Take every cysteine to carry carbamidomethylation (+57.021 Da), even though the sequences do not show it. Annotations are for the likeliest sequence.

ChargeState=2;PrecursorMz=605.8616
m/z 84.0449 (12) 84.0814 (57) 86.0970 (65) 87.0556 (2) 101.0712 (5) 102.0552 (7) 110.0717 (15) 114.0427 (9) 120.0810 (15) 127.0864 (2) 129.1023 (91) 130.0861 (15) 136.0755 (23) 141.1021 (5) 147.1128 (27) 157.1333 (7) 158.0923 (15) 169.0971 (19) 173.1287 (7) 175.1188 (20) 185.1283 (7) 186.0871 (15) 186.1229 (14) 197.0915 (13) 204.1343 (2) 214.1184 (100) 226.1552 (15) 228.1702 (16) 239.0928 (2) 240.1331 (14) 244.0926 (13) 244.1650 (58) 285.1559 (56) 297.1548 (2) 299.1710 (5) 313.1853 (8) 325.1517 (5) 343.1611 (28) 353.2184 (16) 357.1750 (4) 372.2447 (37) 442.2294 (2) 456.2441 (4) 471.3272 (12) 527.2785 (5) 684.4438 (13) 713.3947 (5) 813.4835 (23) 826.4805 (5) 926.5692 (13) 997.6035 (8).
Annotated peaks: 147.11 (y_1) | 244.17 (y_2) | 471.33 (y_4) | 684.44 (y_6) | 813.48 (y_7) | 926.57 (y_8) | 997.60 (y_9) | 214.12 (b_2) | 285.16 (b_3) | 527.28 (b_5) | 129.10 (y_1-18) | 130.09 (y_1-17) | 226.16 (y_2-18) | 197.09 (b_2-17) | 186.12 (a_2) | 157.13 (internal AL-28) | 158.09 (internal NA-28) | 185.13 (internal AL) | 186.09 (internal NA) | 228.17 (internal VK) | 244.09 (internal EN) | 299.17 (internal NAL) | 313.19 (internal NVV) | 325.15 (internal ENV-18) | 343.16 (internal ENV) | 357.18 (internal LEN) | 442.23 (internal ENVV) | 456.24 (internal LENV) | 84.04 (imm. E-18) | 84.08 (imm. K-17) | 86.10 (imm. L/I) | 87.06 (imm. N) | 102.06 (imm. E)
Best match: VNALENVVKPK (prob. 99%)
Elemental formula: C54H95N15O16; Calculated monoisotopic mass: 1209.7081 Da; Error: +0.4 ppm; Cleavages seen: 7 of 10

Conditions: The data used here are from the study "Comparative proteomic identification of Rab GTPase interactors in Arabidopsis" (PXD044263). The sample was taken from Arabidopsis thaliana. The sample: strain: Col-0; material: roots; treatment: naphthyl acetic acid; dose: 5 µM; time: 3 days after treatment (17 days growth); medium: 0.3x Murashige and Skoog, 1% sucrose, liquid; extract: anti-GFP co-immunoprecipitation of crosslinked microsomes. Proteolysis: trypsin. The instrument in this experiment was Q Exactive.